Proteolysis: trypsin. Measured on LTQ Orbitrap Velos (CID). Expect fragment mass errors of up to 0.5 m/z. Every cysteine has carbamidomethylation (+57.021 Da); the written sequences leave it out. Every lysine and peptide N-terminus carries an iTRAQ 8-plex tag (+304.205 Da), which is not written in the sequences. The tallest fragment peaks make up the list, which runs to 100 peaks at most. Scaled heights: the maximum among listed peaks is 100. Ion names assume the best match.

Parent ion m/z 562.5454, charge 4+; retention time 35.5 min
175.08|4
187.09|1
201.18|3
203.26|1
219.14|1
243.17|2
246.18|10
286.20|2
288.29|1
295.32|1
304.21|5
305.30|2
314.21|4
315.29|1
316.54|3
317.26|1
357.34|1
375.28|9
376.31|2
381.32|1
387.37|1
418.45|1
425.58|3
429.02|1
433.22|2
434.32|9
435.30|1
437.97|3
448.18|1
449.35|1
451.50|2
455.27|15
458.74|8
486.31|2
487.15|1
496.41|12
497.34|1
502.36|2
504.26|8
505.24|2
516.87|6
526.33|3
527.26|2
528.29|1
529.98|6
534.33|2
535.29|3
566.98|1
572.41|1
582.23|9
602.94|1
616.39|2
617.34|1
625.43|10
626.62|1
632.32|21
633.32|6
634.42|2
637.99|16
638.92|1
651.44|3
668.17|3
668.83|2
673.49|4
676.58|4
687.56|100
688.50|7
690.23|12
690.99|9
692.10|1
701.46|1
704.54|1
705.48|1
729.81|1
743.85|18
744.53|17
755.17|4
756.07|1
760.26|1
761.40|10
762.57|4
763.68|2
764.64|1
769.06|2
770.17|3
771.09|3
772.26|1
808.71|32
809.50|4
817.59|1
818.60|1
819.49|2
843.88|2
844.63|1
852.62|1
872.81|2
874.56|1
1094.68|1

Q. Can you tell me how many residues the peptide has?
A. 17 residues in total.

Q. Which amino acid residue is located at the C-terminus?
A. It is arginine (R).

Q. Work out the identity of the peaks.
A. 175.08 = y1, 246.18 = y2, 375.28 = y3, 504.26 = y4, 632.32 = y6, 761.40 = y7, 637.99 = b8^2, 743.85 = b10^2, 496.41 = b10^3, 808.71 = b11^2, 843.88 = b12^2, 582.23 = b13^3, 625.43 = b14^3, 687.56 = b9^2 or y13^2, 376.31 = y3 M+1, 505.24 = y4 M+1, 633.32 = y6 M+1, 762.57 = y7 M+1

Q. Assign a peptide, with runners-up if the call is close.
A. RRQEEEAAVLEAGEEAR - firm

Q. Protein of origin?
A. Myosin heavy chain 14 (Myh14, A0A8I6A9A3, Rattus norvegicus), residues 1440 to 1456.

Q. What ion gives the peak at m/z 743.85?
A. m/z 743.85 is labelled b10^2, which refers to the first 10 residues (RRQEEEAAVL), charge 2+.

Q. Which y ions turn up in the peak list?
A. y1, y2, y3, y4, y6 and y7.